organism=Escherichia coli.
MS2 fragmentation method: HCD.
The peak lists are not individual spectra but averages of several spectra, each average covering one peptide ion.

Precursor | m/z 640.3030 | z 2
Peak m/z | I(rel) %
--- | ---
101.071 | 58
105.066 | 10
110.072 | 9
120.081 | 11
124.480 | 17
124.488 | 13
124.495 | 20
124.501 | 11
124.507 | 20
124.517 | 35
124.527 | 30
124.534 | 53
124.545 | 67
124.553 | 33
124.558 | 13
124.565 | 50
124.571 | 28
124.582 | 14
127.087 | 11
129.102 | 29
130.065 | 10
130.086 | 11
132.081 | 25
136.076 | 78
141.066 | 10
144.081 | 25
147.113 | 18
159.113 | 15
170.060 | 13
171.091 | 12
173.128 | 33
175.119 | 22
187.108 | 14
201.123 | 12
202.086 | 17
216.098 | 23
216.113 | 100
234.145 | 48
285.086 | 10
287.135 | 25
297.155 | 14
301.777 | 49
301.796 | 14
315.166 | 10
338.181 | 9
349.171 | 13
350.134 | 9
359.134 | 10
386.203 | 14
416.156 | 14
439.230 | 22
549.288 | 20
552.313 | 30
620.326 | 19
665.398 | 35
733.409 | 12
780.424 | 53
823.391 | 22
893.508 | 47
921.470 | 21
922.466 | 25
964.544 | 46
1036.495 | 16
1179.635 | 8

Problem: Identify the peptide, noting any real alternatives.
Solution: (cam)-WDGMLASLDSK
Conf.: 95%

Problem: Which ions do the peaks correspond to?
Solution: 147.113 = y1; 234.145 = y2; 349.171 = y3; 549.288 = y5; 620.326 = y6; 733.409 = y7; 921.470 = y9; 1036.495 = y10; 359.134 = b2; 416.156 = b3; 129.102 = y1-H2O; 130.086 = y1-NH3; 216.113 = a1

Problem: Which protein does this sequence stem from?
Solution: L-cystine-binding protein TcyJ (tcyJ, P0AEM9), residues 89 to 99.

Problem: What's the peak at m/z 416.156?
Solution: The peak at m/z 416.156 comes from b3, that is, the first 3 residues (WDG), charge 1+.

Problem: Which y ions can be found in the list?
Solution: y1, y2, y3, y5, y6, y7, y9 and y10.